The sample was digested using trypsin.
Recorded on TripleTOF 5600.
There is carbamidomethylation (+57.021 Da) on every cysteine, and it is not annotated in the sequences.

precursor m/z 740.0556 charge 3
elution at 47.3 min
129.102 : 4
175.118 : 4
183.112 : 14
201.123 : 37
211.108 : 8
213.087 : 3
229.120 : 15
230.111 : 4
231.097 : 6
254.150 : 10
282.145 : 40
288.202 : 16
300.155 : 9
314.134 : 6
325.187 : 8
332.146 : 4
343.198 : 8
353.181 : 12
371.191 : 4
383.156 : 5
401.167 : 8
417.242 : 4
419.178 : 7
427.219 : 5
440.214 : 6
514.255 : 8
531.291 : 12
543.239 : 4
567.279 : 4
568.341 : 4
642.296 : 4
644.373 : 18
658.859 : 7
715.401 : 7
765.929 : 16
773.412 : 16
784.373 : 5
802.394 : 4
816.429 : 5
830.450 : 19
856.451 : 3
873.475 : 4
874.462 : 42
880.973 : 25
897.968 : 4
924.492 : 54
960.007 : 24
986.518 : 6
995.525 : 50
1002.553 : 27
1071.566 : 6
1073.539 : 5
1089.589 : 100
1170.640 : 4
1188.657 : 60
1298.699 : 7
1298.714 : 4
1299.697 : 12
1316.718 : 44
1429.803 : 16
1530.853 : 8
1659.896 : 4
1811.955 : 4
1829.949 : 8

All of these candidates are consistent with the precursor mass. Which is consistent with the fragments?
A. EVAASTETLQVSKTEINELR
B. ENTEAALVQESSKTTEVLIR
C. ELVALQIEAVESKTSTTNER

A, EVAASTETLQVSKTEINELR. Matched b and y ions: 25 for A, 2 for B and 1 for C.

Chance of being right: 0.99
Peak annotations: 175.118 = y1; 201.123 = a2; 211.108 = b2-H2O; 213.087 = int. TE-H2O; 229.120 = b2; 231.097 = int. TE; 282.145 = b3-H2O; 288.202 = y2; 300.155 = b3; 314.134 = int. TET-H2O; 332.146 = int. TET; 343.198 = a4; 353.181 = b4-H2O; 371.191 = b4; 417.242 = y3; 419.178 = int. STET; 440.214 = b5-H2O; 514.255 = y4-NH3; 531.291 = y4; 644.373 = y5; 658.859 = y11++; 715.401 = y12++; 765.929 = y13++; 773.412 = y6; 830.450 = y14++; 856.451 = y7-H2O; 874.462 = y7; 880.973 = y15++; 924.492 = y16++; 960.007 = y17++; 986.518 = y18-H2O++; 995.525 = y18++; 1002.553 = y8; 1071.566 = y9-H2O; 1089.589 = y9; 1170.640 = y10-H2O; 1188.657 = y10; 1298.699 = y11-H2O; 1299.697 = y11-NH3; 1316.718 = y11; 1429.803 = y12; 1530.853 = y13; 1659.896 = y14; 1829.949 = y16-H2O